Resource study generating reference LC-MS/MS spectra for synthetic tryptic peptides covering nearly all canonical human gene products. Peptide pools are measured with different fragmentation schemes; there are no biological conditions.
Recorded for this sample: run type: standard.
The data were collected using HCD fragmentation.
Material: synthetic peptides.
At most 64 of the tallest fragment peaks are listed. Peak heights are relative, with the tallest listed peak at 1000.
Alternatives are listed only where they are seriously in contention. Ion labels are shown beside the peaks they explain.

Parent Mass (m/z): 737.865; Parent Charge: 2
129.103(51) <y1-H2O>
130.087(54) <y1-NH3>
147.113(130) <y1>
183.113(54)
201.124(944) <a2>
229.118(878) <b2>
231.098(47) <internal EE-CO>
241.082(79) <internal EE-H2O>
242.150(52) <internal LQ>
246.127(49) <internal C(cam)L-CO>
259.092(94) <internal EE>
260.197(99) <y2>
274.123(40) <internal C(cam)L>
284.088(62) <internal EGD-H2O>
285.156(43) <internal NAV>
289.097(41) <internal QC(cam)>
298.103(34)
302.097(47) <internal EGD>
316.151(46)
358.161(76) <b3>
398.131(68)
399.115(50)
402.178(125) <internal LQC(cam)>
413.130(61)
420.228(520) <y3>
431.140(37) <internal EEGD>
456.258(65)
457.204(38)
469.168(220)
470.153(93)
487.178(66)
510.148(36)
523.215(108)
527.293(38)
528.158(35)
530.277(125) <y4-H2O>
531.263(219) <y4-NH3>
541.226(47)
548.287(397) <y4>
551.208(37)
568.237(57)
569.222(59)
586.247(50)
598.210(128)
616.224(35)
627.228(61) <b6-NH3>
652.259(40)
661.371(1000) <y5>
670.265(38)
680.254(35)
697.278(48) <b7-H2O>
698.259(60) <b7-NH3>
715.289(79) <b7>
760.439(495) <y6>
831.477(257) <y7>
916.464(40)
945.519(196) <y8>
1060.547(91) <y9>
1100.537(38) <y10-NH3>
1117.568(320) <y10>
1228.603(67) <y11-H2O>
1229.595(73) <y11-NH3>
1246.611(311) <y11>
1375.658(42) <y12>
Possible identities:
* VEEGDNAVLQC(cam)LK: very strong
Mods: carbamidomethylation on C11
Theoretical neutral mass: 1473.7133 Da
Explained intensity: 82%
Bonds covered: 12 of 12
Residues the ladder does not order: none